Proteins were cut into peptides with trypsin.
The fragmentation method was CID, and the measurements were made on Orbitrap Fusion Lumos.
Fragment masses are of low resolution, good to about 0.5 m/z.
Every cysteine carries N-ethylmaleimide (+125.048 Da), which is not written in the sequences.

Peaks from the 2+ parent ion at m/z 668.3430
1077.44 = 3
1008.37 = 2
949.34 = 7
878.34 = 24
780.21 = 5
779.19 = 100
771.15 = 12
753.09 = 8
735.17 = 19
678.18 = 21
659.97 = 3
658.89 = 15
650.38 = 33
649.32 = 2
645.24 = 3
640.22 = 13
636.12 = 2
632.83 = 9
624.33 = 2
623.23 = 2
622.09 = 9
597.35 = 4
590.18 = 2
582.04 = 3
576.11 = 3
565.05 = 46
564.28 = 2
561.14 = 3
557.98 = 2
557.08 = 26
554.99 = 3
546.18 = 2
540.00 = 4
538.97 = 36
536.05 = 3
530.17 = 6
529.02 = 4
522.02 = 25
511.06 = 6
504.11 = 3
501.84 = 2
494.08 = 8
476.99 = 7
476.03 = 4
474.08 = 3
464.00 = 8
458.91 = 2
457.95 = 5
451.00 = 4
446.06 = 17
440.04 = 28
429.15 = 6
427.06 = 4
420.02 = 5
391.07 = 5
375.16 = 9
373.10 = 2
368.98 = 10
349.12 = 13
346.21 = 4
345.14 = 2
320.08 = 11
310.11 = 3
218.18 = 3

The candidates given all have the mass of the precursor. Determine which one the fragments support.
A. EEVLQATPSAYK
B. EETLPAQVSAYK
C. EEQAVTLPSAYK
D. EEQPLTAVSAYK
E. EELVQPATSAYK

(C)
Counting the matched b and y ions gives 6 for A, 3 for B, 12 for C, 7 for D and 5 for E.

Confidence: very strong
Labelled peaks: y2 (310.11); y5 (565.05); y6 (678.18); y7 (779.19); y8 (878.34); y9 (949.34); y10 (1077.44); b4 (457.95); b5 (557.08); b7 (771.15); y4-NH3 (451.00); b3-H2O (368.98); b4-H2O (440.04); b6-H2O (640.22); b10-H2O (1008.37); a5 (529.02); b5-H2O or y10++ (538.97); b5 iso1 (557.98); y7 iso1 (780.21)